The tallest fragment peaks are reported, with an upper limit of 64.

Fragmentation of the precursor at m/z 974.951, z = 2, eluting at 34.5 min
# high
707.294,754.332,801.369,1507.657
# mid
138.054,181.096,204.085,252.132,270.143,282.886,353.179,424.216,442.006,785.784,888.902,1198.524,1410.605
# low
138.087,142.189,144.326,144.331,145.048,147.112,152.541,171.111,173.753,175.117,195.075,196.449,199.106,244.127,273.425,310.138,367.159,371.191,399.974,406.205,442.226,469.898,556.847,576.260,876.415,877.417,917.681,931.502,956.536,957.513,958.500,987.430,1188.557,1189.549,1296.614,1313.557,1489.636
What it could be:
1. ATPTAPPDGPGADPGAGGDEAK | 99%
PTMs: none | Chemical formula: C81H125N23O33 | Intensity explained: 58% | Backbone bonds with an ion: 11 of 21 | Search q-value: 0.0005 | From protein: Solute carrier family 12 member 2 (SLC12A2, A0A671XM00) | Measured neutral mass: 1947.887 Da
Peak identities:
y1: 147.112
TP-CO internal: 171.111
TP-H2O internal: 181.096
TP internal: 199.106
b3-H2O: 252.132
b3: 270.143
PPD internal: 310.138
b4-H2O: 353.179
PPDG internal: 367.159
b4: 371.191
b5-H2O: 424.216
b5: 442.226
y6: 576.260
y17^2+: 754.332
y9: 801.369
y20^2+: 888.902
y11: 987.430
y14: 1198.524
y15: 1313.557
y16: 1410.605
y17-H2O: 1489.636
y17: 1507.657

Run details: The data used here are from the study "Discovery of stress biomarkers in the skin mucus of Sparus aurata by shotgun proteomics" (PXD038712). Sample from Sparus aurata. Gilthead seabream were exposed to mild and more intense levels of different stressors (overcrowding, repeated net-handling, hypoxia) in triplicate tanks, with four fish per tank sampled. Skin mucus proteomes were profiled by shotgun proteomics to find minimally invasive stress biomarkers and stress-related pathway changes. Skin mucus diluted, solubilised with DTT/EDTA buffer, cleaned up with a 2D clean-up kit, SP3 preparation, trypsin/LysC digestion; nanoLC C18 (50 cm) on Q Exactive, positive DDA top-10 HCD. Experimental condition: material: skin mucus; treatment: hypoxia. The proteins were cleaved with trypsin. Instrument = Q Exactive.